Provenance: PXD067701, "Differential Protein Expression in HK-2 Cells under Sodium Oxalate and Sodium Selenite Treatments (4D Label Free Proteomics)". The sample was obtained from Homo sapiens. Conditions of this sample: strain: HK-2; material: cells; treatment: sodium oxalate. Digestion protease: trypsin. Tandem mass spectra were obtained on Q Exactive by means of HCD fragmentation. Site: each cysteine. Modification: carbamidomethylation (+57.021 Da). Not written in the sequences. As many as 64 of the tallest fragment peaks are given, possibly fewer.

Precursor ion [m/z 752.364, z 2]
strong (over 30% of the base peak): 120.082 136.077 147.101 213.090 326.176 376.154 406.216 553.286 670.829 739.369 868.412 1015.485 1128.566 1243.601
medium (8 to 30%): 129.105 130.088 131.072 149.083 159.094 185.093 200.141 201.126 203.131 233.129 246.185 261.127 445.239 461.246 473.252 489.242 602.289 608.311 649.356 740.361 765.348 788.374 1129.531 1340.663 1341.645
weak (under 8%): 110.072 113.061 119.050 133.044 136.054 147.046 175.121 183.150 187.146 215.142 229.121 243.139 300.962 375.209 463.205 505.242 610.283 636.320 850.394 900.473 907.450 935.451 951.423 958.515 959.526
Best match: YPDLFEWFCVK (0.99)
Modifications: only the fixed ones; Chemical formula: C74H98N14O18S; Calculated monoisotopic mass: 1502.6904 Da; Explained intensity: 75%; Cleavages seen: 9 of 10; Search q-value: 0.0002; Organism: Homo sapiens; Order not shown by the fragments: V10-K11
Marked peaks:
y_2: 246.185
y_3: 406.216
y_4: 553.286
y_5: 739.369
y_6: 868.412
y_7: 1015.485
y_8: 1128.566
y_9: 1243.601
y_10: 1340.663
y_10²⁺: 670.829
b_2: 261.127
b_3: 376.154
b_4: 489.242
b_6: 765.348
b_7: 951.423
y_1-H2O: 129.105
y_1-NH3: 130.088
y_6-H2O: 850.394
a_2: 233.129
a_4: 461.246
int PD-CO: 185.093
int DL-CO: 201.126
int PD: 213.090
int DL: 229.121
int PDL: 326.176
int FEW: 463.205
int PDLFE: 602.289
int PDLFEW: 788.374
imm. F: 120.082
imm. C(cam): 133.044
imm. Y: 136.077
imm. W: 159.094